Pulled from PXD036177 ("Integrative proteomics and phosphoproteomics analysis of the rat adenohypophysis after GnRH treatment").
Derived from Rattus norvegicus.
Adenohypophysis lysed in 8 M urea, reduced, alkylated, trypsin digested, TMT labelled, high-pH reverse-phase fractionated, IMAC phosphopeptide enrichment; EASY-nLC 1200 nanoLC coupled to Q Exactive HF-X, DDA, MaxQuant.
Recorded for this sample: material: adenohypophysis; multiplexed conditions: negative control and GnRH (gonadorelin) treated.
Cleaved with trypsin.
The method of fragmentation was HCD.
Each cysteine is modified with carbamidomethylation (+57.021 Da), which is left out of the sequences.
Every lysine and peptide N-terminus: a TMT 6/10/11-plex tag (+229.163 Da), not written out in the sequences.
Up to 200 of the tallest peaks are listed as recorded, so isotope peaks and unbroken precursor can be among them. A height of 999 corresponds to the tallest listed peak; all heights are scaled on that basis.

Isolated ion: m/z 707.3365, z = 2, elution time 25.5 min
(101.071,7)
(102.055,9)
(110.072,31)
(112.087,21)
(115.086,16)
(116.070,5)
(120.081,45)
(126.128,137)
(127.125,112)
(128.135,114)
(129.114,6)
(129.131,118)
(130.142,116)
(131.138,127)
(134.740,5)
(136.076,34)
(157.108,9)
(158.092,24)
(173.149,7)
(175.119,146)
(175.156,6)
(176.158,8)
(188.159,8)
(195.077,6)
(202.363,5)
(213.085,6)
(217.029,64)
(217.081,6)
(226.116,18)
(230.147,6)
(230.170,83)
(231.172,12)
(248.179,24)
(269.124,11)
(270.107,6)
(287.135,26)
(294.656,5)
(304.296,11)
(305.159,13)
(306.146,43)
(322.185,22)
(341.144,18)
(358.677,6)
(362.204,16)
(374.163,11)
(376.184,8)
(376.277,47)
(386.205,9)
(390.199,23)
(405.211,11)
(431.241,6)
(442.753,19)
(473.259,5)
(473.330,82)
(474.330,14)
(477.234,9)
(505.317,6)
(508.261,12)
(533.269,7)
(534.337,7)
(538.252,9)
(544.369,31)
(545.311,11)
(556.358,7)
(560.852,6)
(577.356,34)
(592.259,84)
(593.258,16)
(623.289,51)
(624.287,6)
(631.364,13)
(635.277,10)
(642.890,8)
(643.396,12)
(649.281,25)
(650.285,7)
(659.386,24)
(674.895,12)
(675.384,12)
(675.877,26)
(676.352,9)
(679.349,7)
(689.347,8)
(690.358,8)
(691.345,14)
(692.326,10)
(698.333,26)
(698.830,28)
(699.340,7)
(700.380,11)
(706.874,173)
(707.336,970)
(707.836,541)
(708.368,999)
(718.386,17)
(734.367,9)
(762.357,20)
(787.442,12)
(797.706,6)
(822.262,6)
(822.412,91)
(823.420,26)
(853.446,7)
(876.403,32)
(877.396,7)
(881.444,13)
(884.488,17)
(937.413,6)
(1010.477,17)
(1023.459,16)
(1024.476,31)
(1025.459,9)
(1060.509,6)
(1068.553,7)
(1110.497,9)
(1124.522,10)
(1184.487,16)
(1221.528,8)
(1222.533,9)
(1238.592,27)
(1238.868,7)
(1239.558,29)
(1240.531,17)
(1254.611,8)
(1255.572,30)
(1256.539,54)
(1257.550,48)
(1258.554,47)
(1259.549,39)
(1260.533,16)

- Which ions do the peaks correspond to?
  imm(E) = 102.055 | imm(R-17) = 112.087 | imm(F) = 120.081 | reporter ion = 126.128 | reporter ion = 127.125 | reporter ion = 128.135 | imm(R) = 129.114 | reporter ion = 129.131 | reporter ion = 130.142 | reporter ion = 131.138 | y1-18 = 157.108 | y1-17 = 158.092 | y1 = 175.119 | cleaved tag = 230.170 | cleaved tag+i = 231.172 | y2-17 = 287.135 | a1 = 362.204 | y3-17 = 374.163 | b1 = 390.199 | b2 = 477.234 | y4 = 538.252 | b3 = 592.259 | b3+i = 593.258 | y5-17 = 635.277 | b4 = 649.281 | b4+i = 650.285 | precursor-18^2 = 698.333 | precursor-17^2 = 698.830 | precursor^2 = 707.336 | precursor^2+i = 707.836 | a5 = 734.367 | b5 = 762.357 | y7 = 822.412 | y7+i = 823.420 | b6 = 876.403 | b7 = 1023.459 | y9 = 1024.476 | b8 = 1110.497 | b9-18 = 1221.528 | b9-17 = 1222.533 | b9 = 1239.558

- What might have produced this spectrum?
  1. CSDGINFSER	99%